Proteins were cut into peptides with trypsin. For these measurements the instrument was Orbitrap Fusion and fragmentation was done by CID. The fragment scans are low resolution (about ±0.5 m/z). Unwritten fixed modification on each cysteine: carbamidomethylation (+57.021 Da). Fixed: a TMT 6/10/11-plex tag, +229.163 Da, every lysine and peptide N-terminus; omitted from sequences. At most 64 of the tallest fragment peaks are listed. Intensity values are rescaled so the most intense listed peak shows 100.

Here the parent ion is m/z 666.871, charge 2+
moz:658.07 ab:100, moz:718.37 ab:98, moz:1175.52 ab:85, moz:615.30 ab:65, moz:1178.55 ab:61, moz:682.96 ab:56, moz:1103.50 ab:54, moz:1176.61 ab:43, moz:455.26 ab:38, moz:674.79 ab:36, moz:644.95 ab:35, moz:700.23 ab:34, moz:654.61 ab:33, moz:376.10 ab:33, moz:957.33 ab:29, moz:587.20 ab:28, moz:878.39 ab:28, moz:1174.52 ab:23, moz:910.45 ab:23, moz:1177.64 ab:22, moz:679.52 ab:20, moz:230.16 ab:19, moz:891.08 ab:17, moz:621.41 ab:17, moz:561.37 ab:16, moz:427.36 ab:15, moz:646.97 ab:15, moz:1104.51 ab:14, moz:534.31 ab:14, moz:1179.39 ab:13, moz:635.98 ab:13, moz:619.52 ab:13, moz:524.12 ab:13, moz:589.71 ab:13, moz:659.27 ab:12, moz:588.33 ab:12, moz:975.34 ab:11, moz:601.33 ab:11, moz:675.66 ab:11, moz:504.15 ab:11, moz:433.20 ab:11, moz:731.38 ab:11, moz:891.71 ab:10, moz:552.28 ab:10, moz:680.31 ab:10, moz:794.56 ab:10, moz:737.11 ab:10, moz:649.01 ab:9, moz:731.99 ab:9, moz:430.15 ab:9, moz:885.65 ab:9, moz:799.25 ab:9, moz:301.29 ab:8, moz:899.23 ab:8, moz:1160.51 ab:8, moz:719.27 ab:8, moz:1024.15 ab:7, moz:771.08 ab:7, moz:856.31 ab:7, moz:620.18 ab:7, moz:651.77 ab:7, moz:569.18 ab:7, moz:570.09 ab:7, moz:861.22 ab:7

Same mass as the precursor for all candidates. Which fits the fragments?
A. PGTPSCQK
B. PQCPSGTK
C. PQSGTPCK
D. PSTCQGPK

Candidate B.

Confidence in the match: 99%
Fragment assignments: 376.10 y1, 427.36 a2, 455.26 b2, 534.31 y3, 587.20 a3, 615.30 b3, 621.41 y4, 658.07 precursor-H2O^2+, 718.37 y5, 719.27 y5 isotope, 799.25 b5, 856.31 b6, 878.39 y6, 957.33 b7